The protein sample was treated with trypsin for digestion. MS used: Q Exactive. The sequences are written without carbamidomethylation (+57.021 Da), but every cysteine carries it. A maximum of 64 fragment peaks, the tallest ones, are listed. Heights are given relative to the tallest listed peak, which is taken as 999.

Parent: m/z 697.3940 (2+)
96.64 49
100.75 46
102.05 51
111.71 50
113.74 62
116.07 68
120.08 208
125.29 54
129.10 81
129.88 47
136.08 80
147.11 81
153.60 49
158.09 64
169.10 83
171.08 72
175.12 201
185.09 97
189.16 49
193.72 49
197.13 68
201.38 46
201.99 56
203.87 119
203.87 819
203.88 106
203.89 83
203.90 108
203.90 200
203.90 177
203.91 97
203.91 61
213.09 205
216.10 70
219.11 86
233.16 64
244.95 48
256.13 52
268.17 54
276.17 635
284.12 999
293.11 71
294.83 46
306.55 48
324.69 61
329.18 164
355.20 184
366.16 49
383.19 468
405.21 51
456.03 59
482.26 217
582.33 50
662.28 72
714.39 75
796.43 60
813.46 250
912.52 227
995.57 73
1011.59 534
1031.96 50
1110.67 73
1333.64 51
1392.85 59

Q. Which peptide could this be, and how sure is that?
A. DPAVVVVQTRPVN, probability 99%

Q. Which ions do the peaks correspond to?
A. 284.12 (b3), 1011.59 (y9), 383.19 (b4), 813.46 (y7), 912.52 (y8), 482.26 (b5), 213.09 (b2), 355.20 (a4), 329.18 (y3), 185.09 (a2), 714.39 (y6), 1110.67 (y10), 796.43 (y7-NH3), 268.17 (int. PAV), 256.13 (a3)

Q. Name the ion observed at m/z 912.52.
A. m/z 912.52 is assigned as y8, that is, the last 8 residues (VVQTRPVN), charge 1+.

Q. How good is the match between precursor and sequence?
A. Error in ppm: +0.7 (calculated m/z 697.3935).